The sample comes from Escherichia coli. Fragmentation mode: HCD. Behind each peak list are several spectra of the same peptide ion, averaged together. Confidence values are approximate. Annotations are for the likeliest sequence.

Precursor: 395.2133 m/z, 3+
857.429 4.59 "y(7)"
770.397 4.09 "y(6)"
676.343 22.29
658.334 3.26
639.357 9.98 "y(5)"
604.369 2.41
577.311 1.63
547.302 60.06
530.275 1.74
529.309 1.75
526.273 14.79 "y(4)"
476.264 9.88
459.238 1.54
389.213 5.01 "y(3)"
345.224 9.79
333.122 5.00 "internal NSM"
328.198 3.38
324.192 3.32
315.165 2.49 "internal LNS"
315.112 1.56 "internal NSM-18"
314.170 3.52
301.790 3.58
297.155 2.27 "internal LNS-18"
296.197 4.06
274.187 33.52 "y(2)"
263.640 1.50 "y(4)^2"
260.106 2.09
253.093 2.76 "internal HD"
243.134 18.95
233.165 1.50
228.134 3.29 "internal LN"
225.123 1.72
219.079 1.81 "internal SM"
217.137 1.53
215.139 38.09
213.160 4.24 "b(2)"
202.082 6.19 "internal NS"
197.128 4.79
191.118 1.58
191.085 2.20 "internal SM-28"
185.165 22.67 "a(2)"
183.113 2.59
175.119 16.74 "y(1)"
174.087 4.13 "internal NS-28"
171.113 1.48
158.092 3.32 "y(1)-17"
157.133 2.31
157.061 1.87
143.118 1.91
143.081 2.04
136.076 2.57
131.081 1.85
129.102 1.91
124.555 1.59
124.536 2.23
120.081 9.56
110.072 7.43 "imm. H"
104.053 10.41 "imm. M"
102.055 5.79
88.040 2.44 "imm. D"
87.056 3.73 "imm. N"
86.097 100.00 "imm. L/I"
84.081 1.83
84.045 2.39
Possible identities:
- VLNSMIHDVR	secure, 99%
Mods: none
Chemical formula: C50H86N16O15S
Matched intensity: 53%
Bond coverage: 8 of 9
Protein match: Multifunctional conjugation protein TraI (traI, P14565)
Residues whose order the peaks leave open: V1-L2